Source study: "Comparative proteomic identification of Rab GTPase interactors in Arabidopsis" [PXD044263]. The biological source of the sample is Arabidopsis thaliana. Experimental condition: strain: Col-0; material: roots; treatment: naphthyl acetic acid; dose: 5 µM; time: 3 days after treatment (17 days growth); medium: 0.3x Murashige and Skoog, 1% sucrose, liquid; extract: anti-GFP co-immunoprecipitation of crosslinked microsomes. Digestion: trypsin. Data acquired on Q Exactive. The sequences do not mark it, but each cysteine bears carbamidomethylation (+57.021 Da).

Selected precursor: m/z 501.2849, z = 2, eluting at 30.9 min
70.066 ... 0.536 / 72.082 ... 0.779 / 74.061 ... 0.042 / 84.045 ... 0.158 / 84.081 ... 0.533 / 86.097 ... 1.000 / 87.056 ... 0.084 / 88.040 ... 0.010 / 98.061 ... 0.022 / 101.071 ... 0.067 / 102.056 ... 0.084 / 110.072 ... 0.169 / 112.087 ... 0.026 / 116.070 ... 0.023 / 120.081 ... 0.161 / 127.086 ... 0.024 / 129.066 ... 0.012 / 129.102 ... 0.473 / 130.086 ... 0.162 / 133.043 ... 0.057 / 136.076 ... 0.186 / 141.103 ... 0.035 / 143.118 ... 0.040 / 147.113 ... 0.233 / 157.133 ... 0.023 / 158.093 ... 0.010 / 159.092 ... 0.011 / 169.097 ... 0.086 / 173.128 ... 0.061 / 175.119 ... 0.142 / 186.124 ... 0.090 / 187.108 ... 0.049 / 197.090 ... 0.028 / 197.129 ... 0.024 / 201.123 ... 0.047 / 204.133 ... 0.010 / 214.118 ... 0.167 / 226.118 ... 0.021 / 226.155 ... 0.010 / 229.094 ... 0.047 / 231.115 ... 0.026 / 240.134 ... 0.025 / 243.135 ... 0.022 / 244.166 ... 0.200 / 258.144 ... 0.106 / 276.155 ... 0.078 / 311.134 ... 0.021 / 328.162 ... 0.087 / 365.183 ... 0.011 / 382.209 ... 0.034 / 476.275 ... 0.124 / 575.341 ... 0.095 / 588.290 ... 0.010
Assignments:
* 147.113 = y1 +K
* 276.155 = y2 +E
* 476.275 = y4 +SI
* 575.341 = y5 +V
* 214.118 = b2 +VN
* 328.162 = b3 +N
* 129.102 = y1-H2O
* 130.086 = y1-NH3
* 258.144 = y2-H2O
* 197.090 = b2-NH3
* 311.134 = b3-NH3
* 186.124 = a2
* 169.097 = int. VS-H2O
* 173.128 = int. SI-CO
* 187.108 = int. VS
* 201.123 = int. SI
* 229.094 = int. NN
* 243.135 = int. IE
* 72.082 = imm V
* 84.045 = imm E-H2O
* 84.081 = imm K-NH3
* 86.097 = imm L/I
* 87.056 = imm N
* 102.056 = imm E
Interpretation: VNNVVSIEK
How sure: 99%
Mods: none; Formula: C43H76N12O15; Calculated mass: 1000.5553 Da; Matched intensity: 70%; Measured neutral mass: 1000.555 Da